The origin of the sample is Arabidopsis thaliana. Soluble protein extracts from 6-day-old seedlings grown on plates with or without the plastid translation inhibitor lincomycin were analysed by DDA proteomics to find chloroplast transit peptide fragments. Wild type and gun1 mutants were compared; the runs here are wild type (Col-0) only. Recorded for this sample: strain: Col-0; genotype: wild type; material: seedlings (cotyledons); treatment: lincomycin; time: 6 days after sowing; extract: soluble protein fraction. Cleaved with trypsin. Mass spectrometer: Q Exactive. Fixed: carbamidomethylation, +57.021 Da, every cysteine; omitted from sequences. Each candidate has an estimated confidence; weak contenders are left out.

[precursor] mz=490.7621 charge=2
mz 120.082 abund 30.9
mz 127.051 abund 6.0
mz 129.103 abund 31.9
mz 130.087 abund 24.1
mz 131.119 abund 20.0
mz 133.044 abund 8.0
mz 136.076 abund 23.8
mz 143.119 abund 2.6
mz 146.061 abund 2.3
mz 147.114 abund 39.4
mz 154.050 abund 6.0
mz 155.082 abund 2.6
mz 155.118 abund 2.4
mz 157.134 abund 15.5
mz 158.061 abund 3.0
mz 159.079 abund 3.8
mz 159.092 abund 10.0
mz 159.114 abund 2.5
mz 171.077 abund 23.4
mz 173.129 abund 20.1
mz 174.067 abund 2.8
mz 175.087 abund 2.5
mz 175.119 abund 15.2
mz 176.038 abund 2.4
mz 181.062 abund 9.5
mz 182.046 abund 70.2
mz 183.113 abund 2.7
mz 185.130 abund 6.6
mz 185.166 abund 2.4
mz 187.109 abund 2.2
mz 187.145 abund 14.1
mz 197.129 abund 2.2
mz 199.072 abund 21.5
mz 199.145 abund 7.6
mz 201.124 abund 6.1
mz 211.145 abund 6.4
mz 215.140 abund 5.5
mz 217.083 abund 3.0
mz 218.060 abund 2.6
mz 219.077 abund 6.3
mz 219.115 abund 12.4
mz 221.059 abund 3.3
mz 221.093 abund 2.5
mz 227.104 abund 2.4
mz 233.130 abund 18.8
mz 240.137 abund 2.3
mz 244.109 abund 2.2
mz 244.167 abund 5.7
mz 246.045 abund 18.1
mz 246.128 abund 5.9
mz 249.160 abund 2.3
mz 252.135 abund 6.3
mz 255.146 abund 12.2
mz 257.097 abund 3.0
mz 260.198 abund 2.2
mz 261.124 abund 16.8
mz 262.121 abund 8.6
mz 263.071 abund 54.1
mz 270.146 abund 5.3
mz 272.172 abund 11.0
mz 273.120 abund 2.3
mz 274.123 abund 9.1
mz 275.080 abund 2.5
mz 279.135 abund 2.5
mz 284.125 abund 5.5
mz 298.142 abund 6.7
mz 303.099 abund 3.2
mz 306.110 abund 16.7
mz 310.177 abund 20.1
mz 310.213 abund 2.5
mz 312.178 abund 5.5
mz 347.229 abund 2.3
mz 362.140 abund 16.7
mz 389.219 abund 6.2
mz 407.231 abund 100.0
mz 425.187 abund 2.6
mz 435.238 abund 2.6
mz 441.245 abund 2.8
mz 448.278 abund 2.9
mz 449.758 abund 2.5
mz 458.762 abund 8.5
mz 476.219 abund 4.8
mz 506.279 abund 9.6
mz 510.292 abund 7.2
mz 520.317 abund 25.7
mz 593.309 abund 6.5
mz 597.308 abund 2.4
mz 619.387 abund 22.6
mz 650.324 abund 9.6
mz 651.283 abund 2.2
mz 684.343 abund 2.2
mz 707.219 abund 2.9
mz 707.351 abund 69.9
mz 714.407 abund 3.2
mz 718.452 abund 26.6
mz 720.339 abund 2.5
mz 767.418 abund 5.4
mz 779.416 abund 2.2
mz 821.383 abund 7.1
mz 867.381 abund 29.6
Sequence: DM[Oxidation]VVLPYK
Posterior probability: 0.99
Chemical formula: C45H73N9O13S
Theoretical neutral mass: 979.5049 Da
Explained intensity: 39%
Bonds covered: 6 of 7
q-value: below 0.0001
Matched peaks: 147.114 y1 | 310.177 y2 | 407.231 y3 | 520.317 y4 | 619.387 y5 | 718.452 y6 | 263.071 b2 | 362.140 b3 | 129.103 y1-18 | 130.087 y1-17 | 389.219 y3-18 | 199.072 b2-64 | 298.142 b3-64 | 510.292 b5-64 | 458.762 p-64^2 | 310.213 int(VLP) | 136.076 Imm-Y